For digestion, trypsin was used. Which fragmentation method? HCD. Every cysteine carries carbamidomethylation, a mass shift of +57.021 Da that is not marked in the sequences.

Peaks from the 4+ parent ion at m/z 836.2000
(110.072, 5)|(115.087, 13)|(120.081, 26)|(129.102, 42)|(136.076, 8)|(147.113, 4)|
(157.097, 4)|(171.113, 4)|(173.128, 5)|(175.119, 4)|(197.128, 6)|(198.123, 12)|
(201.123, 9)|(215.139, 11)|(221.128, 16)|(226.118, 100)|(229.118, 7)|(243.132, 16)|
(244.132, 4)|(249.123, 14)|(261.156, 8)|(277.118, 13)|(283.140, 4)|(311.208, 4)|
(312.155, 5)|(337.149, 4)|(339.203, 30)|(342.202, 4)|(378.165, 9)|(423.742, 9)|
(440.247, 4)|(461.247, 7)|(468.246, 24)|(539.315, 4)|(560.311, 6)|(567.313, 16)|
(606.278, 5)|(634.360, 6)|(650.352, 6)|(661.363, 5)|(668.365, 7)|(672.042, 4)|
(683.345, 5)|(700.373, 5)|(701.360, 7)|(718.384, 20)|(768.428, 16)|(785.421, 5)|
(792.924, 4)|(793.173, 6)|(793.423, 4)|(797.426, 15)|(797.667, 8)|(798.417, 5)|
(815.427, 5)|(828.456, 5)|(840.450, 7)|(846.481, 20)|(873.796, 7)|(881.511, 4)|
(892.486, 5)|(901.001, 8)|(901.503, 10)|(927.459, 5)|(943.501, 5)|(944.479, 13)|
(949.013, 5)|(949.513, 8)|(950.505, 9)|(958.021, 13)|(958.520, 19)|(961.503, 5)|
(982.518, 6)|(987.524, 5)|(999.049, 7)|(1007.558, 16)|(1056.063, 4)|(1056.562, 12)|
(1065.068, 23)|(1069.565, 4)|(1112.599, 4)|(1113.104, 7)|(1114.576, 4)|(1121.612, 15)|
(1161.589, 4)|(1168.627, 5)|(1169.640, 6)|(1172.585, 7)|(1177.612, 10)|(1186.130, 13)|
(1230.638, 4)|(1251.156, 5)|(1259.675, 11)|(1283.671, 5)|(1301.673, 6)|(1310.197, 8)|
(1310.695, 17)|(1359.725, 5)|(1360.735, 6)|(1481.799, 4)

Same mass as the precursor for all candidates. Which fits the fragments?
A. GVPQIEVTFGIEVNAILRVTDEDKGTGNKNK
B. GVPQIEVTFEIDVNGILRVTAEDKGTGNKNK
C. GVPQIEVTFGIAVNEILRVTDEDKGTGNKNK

Answer: B
Totals of matched b and y ions: 16 for A, 23 for B and 16 for C.

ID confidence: high, 99%
Marked peaks: y1 = 147.113, y2 = 261.156, y5 = 560.311, y6 = 661.363, y6^3+ = 221.128, y7 = 718.384, y8 = 846.481, y8^2+ = 423.742, y9 = 961.503, y11 = 1161.589, y17^2+ = 901.001, y18^2+ = 958.021, y19^2+ = 1007.558, y19^3+ = 672.042, y20^2+ = 1065.068, y21^2+ = 1121.612, y22^2+ = 1186.130, y23^2+ = 1259.675, y24^2+ = 1310.197, y24^3+ = 873.796, y25^2+ = 1359.725, y27^3+ = 987.524, b2 = 157.097, y2-NH3 = 244.132, y7-H2O = 700.373, y7-NH3 = 701.360, y9-H2O = 943.501, y9-NH3 = 944.479, y17-NH3^2+ = 892.486, y18-H2O^2+ = 949.013, y18-NH3^2+ = 949.513, y19-NH3^2+ = 999.049, y20-H2O^2+ = 1056.063, y20-NH3^2+ = 1056.562, y21-H2O^2+ = 1112.599, y21-NH3^2+ = 1113.104, y22-NH3^2+ = 1177.612, y23-NH3^2+ = 1251.156, y24-NH3^2+ = 1301.673, b18-NH3^2+ = 982.518, a2 = 129.102, int GI = 171.113, int VT-CO = 173.128, int VP = 197.128, int PQ-CO = 198.123, int VT = 201.123, int IE-CO = 215.139, int PQ = 226.118, int EV = 229.118, int IE = 243.132, int TF = 249.123, int FE = 277.118, int PQI = 339.203, int IEV = 342.202, int TFE = 378.165, int PQIE = 468.246, int PQIEV = 567.313, int PQIEVT = 668.365, immonium F = 120.081, y17^2+ iso1 = 901.503, y18^2+ iso1 = 958.520, y24^2+ iso1 = 1310.695